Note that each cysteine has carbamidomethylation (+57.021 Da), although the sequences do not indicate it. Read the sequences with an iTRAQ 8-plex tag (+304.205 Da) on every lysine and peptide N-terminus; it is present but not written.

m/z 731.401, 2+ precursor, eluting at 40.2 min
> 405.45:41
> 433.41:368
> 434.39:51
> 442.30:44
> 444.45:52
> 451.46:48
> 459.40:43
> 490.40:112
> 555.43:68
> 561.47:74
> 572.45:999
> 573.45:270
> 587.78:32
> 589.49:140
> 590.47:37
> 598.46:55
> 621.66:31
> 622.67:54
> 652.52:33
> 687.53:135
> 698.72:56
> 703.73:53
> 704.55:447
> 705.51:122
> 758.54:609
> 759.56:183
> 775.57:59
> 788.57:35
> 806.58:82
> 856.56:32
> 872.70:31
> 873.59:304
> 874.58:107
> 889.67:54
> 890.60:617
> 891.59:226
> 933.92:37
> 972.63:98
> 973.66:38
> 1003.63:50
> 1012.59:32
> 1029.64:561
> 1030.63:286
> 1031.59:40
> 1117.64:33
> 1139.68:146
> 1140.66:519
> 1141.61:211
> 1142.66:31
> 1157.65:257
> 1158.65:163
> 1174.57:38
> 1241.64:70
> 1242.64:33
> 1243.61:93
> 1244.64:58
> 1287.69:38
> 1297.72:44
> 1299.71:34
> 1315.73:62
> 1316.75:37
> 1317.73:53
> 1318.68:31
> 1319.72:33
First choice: QGVDADINGLR
Match probability: 99%
Calculated mass: 1460.7890 Da; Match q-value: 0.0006; Precursor neutral mass: 1460.787 Da; Residues the ladder does not order: none
Assigned peaks:
* 459.40 = y4
* 572.45 = y5
* 687.53 = y6
* 758.54 = y7
* 873.59 = y8
* 972.63 = y9
* 1029.64 = y10
* 433.41 = b1
* 490.40 = b2
* 589.49 = b3
* 704.55 = b4
* 775.57 = b5
* 890.60 = b6
* 1003.63 = b7
* 1117.64 = b8
* 1174.57 = b9
* 1287.69 = b10
* 442.30 = y4-NH3
* 555.43 = y5-NH3
* 856.56 = y8-NH3
* 1012.59 = y10-NH3
* 872.70 = b6-H2O
* 1157.65 = b9-NH3
* 405.45 = a1
* 561.47 = a3
* 434.39 = b1 M+1
* 573.45 = y5 M+1
* 590.47 = b3 M+1
* 705.51 = b4 M+1
* 759.56 = y7 M+1
* 874.58 = y8 M+1
* 891.59 = b6 M+1
* 973.66 = y9 M+1
* 1030.63 = y10 M+1
* 1158.65 = b9-NH3 M+1

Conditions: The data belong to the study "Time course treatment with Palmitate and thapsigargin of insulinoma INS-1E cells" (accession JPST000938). Sample species: Rattus rattus. Conditions of this sample: material: INS-1E insulinoma cells; strain: INS-1E. The protease used was trypsin. Tandem mass spectra were obtained on LTQ Orbitrap Velos by means of CID fragmentation. Fragment tolerance: 0.5 m/z.